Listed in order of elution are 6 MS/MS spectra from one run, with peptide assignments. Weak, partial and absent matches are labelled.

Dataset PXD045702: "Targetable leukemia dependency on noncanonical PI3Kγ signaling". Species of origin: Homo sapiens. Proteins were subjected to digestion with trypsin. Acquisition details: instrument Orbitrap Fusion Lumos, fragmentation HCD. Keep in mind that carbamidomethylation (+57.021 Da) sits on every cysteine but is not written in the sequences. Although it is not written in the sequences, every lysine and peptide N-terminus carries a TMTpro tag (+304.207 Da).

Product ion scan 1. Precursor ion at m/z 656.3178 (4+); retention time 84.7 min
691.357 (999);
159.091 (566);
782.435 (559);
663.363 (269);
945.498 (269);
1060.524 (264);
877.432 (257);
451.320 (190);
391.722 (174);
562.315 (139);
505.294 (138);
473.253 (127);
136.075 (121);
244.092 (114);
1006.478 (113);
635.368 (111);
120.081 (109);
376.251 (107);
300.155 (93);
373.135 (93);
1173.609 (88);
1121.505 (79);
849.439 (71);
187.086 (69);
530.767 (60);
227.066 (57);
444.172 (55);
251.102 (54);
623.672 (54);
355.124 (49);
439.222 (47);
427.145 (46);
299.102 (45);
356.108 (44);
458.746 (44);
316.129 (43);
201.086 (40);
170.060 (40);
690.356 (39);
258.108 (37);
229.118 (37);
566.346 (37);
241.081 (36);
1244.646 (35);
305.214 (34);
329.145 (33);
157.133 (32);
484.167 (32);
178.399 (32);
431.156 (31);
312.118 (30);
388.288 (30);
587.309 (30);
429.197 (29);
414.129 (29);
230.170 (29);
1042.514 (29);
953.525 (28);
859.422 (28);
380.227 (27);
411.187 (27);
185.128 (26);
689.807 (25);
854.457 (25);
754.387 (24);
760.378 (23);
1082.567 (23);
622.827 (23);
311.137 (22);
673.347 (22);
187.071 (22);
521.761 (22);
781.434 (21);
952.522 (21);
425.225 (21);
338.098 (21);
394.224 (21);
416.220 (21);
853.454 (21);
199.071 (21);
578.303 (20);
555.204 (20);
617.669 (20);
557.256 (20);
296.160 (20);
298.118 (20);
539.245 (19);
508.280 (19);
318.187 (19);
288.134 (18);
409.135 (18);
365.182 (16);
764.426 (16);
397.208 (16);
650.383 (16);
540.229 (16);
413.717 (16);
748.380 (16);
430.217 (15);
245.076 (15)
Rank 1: AEGEWEDQEALDYFS(-h2o)DK
Assignment confidence: fairly confident
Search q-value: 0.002; Precursor neutral mass: 2621.242 Da; Stretches of unproven order: Q8-E9
Fragment ions:
mz,ion
451.320,y1
566.346,y2
635.368,y3
318.187,y3++
782.435,y4
391.722,y4++
945.498,y5
473.253,y5++
1060.524,y6
530.767,y6++
1173.609,y7
587.309,y7++
1244.646,y8
622.827,y8++
376.251,b1
505.294,b2
562.315,b3
691.357,b4
877.432,b5
1006.478,b6
1121.505,b7
764.426,y4-H2O
1042.514,y6-H2O
521.761,y6-H2O++
578.303,y7-H2O++
673.347,b4-H2O
859.422,b5-H2O
663.363,a4
849.439,a5
157.133,internal-AL-CO
185.128,internal-AL
187.071,internal-EG
201.086,internal-EA
227.066,internal-ED-H2O
229.118,internal-LD
244.092,internal-DQ
245.076,internal-ED
258.108,internal-QE
288.134,internal-EW-CO
298.118,internal-EW-H2O
300.155,internal-ALD
311.137,internal-YF
316.129,internal-EW
329.145,internal-QEA
355.124,internal-EDQ-H2O
373.135,internal-EDQ
429.197,internal-EALD
431.156,internal-WED
444.172,internal-DQEA
539.245,internal-LDYF
120.081,imm. F
136.075,imm. Y
159.091,imm. W
305.214,cleaved tag

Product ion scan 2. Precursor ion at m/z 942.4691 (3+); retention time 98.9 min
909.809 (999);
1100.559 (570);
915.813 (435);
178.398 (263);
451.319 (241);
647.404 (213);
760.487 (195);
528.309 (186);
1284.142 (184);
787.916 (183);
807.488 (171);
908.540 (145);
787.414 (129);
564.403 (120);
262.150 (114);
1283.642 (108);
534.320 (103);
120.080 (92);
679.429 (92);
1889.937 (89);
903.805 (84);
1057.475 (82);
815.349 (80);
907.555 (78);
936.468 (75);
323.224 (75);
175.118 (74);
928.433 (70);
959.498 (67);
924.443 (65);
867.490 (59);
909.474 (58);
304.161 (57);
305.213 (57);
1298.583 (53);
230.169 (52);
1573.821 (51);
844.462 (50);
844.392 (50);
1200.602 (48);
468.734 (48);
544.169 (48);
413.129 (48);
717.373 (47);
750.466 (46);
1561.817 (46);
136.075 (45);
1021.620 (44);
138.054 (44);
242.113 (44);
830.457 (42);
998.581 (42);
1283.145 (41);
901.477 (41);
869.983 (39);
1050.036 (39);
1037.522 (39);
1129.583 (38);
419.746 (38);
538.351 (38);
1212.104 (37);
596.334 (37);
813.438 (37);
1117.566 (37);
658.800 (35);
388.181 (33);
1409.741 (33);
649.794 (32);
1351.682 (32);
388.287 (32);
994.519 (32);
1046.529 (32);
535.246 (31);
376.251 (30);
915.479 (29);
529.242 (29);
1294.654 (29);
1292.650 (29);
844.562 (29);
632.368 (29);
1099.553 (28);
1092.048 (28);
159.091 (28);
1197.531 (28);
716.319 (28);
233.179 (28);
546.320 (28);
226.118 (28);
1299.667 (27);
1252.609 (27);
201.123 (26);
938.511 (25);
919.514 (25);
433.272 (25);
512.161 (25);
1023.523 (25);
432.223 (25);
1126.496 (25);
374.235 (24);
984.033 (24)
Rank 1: S(ph)LDDLESATVSDGELTGADLK at M+1
Assignment confidence: fairly confident
Precursor neutral mass: 2824.385 Da (M+1 peak); Stretches of unproven order: S1-D4, S7-V10, S11-E14
Fragment ions:
mz,ion
451.319,y1
564.403,y2
679.429,y3
750.466,y4
807.488,y5
908.540,y6
1021.620,y7
1409.741,y11
815.349,b4
928.433,b5
1057.475,b6
717.373,b4-H3PO4
830.457,b5-H3PO4
959.498,b6-H3PO4
1046.529,b7-H3PO4
1126.496,b7-H2O
1117.566,b8-H3PO4
1197.531,b8-H2O
1298.583,b9-H2O
909.474,p-H3PO4+++
936.468,p-NH3+++
305.213,cleaved tag
909.809,p-H3PO4+++ iso1

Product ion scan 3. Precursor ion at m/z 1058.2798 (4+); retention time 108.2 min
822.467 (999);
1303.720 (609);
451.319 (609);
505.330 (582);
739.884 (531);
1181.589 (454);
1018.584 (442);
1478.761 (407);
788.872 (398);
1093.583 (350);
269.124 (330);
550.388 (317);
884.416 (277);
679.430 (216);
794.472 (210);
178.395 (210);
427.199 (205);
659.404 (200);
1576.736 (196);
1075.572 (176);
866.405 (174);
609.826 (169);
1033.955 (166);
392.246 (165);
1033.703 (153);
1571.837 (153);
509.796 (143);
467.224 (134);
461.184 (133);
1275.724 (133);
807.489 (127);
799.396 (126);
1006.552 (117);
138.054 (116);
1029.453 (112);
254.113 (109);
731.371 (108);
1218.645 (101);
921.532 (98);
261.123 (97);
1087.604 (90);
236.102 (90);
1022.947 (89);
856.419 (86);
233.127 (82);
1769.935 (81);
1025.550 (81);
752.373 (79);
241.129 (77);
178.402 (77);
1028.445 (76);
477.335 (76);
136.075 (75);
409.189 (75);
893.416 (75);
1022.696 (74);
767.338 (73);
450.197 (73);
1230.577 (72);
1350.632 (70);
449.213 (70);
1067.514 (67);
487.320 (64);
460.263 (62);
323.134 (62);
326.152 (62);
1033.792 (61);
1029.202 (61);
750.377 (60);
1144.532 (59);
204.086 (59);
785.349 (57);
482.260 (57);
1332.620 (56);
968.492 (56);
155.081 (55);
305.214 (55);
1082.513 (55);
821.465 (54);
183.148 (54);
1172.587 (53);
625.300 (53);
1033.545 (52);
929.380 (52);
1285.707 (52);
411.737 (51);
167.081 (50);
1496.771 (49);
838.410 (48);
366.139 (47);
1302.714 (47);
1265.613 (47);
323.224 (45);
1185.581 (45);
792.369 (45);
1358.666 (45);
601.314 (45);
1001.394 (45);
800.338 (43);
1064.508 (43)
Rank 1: SIPGYPSSPLPGNPTPPMTPSSSVPYMS(ph)PNQEVK at M+1
Assignment confidence: confident
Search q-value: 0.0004; Precursor neutral mass: 4229.090 Da (M+1 peak); Stretches of unproven order: P3-G4, P6-S7, P9-L10, P11-N13, P14-T15, P16-S23, P25-M27
Fragment ions:
mz,ion
451.319,y1
550.388,y2
679.430,y3
807.489,y4
921.532,y5
1018.584,y6
509.796,y6++
1185.581,y7
1576.736,y10
788.872,y10++
838.410,y11++
1230.577,y19++
392.246,b1
505.330,b2
659.404,b4
822.467,b5
1006.552,b7
1093.583,b8
1303.720,b10
1571.837,b13
1769.935,b15
1087.604,y7-H3PO4
1218.645,y8-H3PO4
609.826,y8-H3PO4++
1478.761,y10-H3PO4
739.884,y10-H3PO4++
968.492,y15-H3PO4++
1181.589,y19-H3PO4++
487.320,b2-H2O
1075.572,b8-H2O
1285.707,b10-H2O
477.335,a2
794.472,a5
1275.724,a10
155.081,internal-PG
233.127,internal-YP-CO
261.123,internal-YP
269.124,internal-PGN
326.152,internal-PPM
427.199,internal-TPPM
467.224,internal-PGNPT
482.260,internal-PSSPL
625.300,internal-PTPPMT
136.075,imm. Y
305.214,cleaved tag

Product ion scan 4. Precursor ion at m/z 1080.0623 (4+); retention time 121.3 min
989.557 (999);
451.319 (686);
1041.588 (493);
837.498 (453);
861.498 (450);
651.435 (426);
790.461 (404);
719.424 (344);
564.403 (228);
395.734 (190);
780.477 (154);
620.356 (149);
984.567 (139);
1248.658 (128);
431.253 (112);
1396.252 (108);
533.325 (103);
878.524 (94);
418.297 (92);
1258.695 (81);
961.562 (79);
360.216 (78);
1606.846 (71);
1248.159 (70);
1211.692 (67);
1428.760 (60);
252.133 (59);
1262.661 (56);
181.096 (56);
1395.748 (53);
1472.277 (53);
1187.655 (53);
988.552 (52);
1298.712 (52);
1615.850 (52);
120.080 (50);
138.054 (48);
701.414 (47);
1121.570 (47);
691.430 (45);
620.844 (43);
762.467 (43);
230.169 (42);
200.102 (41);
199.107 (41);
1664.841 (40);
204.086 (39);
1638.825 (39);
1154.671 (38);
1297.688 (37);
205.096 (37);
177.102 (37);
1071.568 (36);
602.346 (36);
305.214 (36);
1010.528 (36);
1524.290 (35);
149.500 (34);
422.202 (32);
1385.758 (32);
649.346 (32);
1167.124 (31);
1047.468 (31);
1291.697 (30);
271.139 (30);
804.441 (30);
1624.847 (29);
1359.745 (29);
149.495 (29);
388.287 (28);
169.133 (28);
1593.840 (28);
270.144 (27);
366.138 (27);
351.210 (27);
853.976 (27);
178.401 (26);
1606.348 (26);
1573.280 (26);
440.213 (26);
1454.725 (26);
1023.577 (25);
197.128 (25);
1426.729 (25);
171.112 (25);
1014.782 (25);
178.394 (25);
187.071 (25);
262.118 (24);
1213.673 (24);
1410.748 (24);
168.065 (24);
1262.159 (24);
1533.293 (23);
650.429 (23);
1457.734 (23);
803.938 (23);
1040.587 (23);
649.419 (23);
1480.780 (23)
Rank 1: IDSVAAQPTATS(ph)PVVYTRPAISSFSSSGIGFGESLK at M+1
Assignment confidence: confident
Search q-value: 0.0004; Precursor neutral mass: 4316.220 Da (M+1 peak); Stretches of unproven order: P8-T9, P13-V14, Y16-R18, P19-I21, S22-S25
Fragment ions:
mz,ion
451.319,y1
564.403,y2
651.435,y3
780.477,y4
837.498,y5
984.567,y6
1041.588,y7
1154.671,y8
1211.692,y9
1385.758,y11
1248.159,y21++
1297.688,y22++
1395.748,y24++
418.297,b1
533.325,b2
620.356,b3
719.424,b4
790.461,b5
861.498,b6
989.557,b7
1187.655,b9
1258.695,b10
1359.745,b11
1121.570,b18++
1262.159,b21++
762.467,y4-H2O
1023.577,y7-H2O
1480.780,y26-H3PO4++
602.346,b3-H2O
701.414,b4-H2O
1428.760,b12-H3PO4
1457.734,b25-NH3++
1573.280,b28-NH3++
691.430,a4
961.562,a7
169.133,internal-PV-CO
171.112,internal-VA
177.102,internal-GF-CO
181.096,internal-PT-H2O
187.071,internal-GE
197.128,internal-PV
199.107,internal-PT
200.102,internal-AQ
205.096,internal-GF
252.133,internal-PTA-H2O
262.118,internal-GFG
270.144,internal-PTA
271.139,internal-AAQ
120.080,imm. F
305.214,cleaved tag
1248.658,y21++ iso1
1262.661,b21++ iso1
1396.252,y24++ iso1

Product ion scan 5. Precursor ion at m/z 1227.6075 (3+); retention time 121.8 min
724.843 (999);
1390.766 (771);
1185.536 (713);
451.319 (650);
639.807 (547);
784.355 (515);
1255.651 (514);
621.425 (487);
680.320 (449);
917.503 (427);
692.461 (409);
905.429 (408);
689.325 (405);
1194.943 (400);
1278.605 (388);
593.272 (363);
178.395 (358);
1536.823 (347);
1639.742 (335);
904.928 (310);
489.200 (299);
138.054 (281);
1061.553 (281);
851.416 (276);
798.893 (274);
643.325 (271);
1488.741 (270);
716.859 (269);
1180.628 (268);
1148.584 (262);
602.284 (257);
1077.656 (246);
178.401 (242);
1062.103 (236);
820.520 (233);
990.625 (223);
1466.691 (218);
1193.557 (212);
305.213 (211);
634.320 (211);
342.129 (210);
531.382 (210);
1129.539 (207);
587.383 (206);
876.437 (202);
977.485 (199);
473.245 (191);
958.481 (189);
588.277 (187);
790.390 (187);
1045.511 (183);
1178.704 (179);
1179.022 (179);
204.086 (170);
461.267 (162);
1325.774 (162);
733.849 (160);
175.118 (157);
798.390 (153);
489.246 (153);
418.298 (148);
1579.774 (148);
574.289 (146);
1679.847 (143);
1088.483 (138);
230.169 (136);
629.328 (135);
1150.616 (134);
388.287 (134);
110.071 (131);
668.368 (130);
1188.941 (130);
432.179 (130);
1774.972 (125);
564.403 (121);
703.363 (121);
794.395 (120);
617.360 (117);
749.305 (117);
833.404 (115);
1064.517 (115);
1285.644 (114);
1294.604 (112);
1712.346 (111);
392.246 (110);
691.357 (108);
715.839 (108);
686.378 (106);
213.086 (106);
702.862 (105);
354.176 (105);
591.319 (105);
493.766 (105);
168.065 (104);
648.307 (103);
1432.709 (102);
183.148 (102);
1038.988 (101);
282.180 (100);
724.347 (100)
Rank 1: SSGGSGGGPLSHFYSGS(ph)PTSYFTSGLQAGLK at M+1
Assignment confidence: leaning
Also possible: SSGGSGGGPLSHFYS(ph)GSPTSYFTSGLQAGLK at M+1 - doubtful
These differ only in where the modification sits.
Precursor neutral mass: 3679.801 Da (M+1 peak)
Fragment ions under the best match:
mz,ion
451.319,y1
564.403,y2
621.425,y3
692.461,y4
820.520,y5
990.625,y7
1077.656,y8
1178.704,y9
1325.774,y10
392.246,b1
794.395,b7
851.416,b8
1061.553,b10
1148.584,b11
1285.644,b12
643.325,b12++
1432.709,b13
716.859,b13++
798.390,b14++
461.267,b2-H2O
833.404,b8-H2O
634.320,b12-H2O++
904.928,b17-H3PO4++
110.071,imm. H
305.213,cleaved tag
798.893,b14++ iso1
905.429,b17-H3PO4++ iso1

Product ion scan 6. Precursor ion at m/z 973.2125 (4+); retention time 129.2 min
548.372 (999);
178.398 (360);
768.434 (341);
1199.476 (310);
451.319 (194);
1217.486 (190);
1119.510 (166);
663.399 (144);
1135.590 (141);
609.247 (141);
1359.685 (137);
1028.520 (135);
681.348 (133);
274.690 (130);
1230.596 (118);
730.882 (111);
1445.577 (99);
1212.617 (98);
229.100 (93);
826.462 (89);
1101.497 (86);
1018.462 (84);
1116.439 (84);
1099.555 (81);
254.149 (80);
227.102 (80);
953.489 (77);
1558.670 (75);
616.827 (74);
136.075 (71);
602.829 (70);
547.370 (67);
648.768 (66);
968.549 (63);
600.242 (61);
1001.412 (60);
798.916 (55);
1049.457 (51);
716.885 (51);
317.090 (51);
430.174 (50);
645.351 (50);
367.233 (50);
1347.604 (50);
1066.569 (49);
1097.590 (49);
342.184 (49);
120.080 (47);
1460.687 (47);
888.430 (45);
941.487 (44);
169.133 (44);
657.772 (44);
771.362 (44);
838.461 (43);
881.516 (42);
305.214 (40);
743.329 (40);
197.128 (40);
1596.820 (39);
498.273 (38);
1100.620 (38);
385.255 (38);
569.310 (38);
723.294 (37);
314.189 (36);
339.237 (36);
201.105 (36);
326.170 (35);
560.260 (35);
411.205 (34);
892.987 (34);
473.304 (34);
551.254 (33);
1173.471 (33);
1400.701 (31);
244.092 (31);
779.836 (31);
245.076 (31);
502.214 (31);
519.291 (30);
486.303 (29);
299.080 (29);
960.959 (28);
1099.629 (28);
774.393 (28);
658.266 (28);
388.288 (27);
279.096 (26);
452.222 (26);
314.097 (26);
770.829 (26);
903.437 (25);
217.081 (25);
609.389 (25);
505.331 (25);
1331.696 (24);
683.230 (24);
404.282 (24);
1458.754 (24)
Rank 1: S(ph)VGDEEDTPMICSSIVSTPVGIMASDYDPK at M+1
Assignment confidence: confident
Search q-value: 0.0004; Precursor neutral mass: 3888.821 Da (M+1 peak); Stretches of unproven order: S1-D4, P9-M10, C12-T18, P19-V20, G21-I22
Fragment ions:
mz,ion
451.319,y1
548.372,y2
274.690,y2++
663.399,y3
826.462,y4
941.487,y5
1028.520,y6
1099.555,y7
1230.596,y8
1400.701,y10
1596.820,y12
798.916,y12++
743.329,b4
1001.412,b6
1116.439,b7
1217.486,b8
1445.577,b10
1558.670,b11
473.304,b2-H3PO4
645.351,b4-H3PO4
774.393,b5-H3PO4
903.437,b6-H3PO4
1018.462,b7-H3PO4
1119.510,b8-H3PO4
1199.476,b8-H2O
1347.604,b10-H3PO4
1460.687,b11-H3PO4
169.133,internal-PV-CO
197.128,internal-PV
201.105,internal-PM-CO
217.081,internal-DT
229.100,internal-PM
245.076,internal-DE
254.149,internal-PVG
279.096,internal-DY
342.184,internal-PMI
367.233,internal-PVGI
498.273,internal-PVGIM
502.214,internal-PMIC
569.310,internal-PVGIMA
136.075,imm. Y
305.214,cleaved tag